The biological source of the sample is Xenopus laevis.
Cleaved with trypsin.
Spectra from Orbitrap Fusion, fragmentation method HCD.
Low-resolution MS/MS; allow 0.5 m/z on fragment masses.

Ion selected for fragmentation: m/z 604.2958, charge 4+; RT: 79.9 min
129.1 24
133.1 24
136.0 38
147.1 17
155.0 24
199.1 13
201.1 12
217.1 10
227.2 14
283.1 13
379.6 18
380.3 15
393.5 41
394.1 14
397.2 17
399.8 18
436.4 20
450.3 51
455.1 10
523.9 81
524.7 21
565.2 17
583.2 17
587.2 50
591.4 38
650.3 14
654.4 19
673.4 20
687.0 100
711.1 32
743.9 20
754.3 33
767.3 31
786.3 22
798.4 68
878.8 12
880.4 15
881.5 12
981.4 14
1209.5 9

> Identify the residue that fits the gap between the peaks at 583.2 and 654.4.
The two peaks differ by 71.2; this matches alanine (A), residue mass 71.0.

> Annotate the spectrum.
y1 147.1; y3 397.2; y3^2 199.1; y5 583.2; y6 654.4; y8 798.4; y8^2 399.8; y19^3 767.3; b3^2 201.1; b6 786.3; b6^2 393.5; b7^2 450.3; b8^2 523.9; b9 1209.5; b10^2 687.0; b17^3 673.4; y1-H2O 129.1; y5-H2O 565.2; a2 217.1; immonium Y 136.0

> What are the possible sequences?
{"DERTFHIFYYLMSGAGEHLK": "very strong"}

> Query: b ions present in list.
b3, b6, b7, b8, b9, b10 and b17.

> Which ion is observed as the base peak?
m/z 687.0: b10^2, the first 10 residues (DERTFHIFYY), charge 2+.

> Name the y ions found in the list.
y1, y3, y5, y6, y8 and y19.

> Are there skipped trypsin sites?
Yes; the enzyme missed 1, after R3.